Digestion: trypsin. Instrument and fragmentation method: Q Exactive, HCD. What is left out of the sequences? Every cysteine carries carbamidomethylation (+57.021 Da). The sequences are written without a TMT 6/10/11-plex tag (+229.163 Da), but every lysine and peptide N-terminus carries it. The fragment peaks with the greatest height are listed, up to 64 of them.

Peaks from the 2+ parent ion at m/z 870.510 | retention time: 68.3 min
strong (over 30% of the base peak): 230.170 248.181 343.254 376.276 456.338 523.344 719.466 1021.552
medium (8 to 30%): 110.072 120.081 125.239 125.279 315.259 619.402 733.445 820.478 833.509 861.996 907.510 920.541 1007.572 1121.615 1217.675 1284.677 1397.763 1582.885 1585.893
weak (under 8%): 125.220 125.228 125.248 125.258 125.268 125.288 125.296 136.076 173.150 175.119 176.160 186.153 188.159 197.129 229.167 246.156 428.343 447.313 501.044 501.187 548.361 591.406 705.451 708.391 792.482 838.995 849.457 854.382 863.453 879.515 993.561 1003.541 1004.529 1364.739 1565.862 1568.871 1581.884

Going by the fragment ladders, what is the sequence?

The precursor ion (m/z 870.510, charge 2+) has a neutral mass of 1739.005 Da.

From a start of water plus a proton (19.018), the y ions read from the C-terminal end:
y1 376.276: +357.258 = K(+229.16)
y2 523.344: +147.068 = F
y4 719.466: +196.122 = a gap (could be P + V, in either order)
y5 833.509: +114.043 = N
y6 920.541: +87.032 = S
y7 1007.572: +87.031 = S
y8 1121.615: +114.043 = N
y9 1284.677: +163.062 = Y
y10 1397.763: +113.086 = L/I
Last y -> MH+ (whole peptide): 342.25 = L/I with the terminal +229.16

Reading from the N-terminal end, the b series starts at a proton (1.007):
b1 343.254: +342.247 = L/I with the terminal +229.16
b2 456.338: +113.084 = L/I
b3 619.402: +163.064 = Y
b4 733.445: +114.043 = N
b5 820.478: +87.033 = S
b6 907.510: +87.032 = S
b7 1021.552: +114.042 = N
b9 1217.675: +196.123 = a gap (could be P + V, in either order)
b10 1364.739: +147.064 = F
Taking water and the last b ion from MH+ leaves 357.26 = K(+229.16)

That gives LLYNSSN<196.123>FK; these steps do not settle the rest. Leu and Ile weigh the same, so both are written L.

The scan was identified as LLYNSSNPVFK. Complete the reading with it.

- PV: calculated 196.121, observed 196.123
Total: 1739.002 Da calculated, 1739.005 Da from the precursor.

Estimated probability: 99%
Assignments: 120.081 = immonium F | 136.076 = immonium Y | 197.129 = PV internal | 230.170 = intact tag | 315.259 = a(1) | 343.254 = b(1) | 376.276 = y(1) | 428.343 = a(2) | 456.338 = b(2) | 523.344 = y(2) | 591.406 = a(3) | 619.402 = b(3) | 705.451 = a(4) | 719.466 = y(4) | 733.445 = b(4) | 792.482 = a(5) | 820.478 = b(5) | 833.509 = y(5) | 861.996 = parent-NH3^2 | 879.515 = a(6) | 907.510 = b(6) | 920.541 = y(6) | 993.561 = a(7) | 1003.541 = b(7)-H2O | 1004.529 = b(7)-NH3 | 1007.572 = y(7) | 1021.552 = b(7) | 1121.615 = y(8) | 1217.675 = b(9) | 1284.677 = y(9) | 1364.739 = b(10) | 1397.763 = y(10)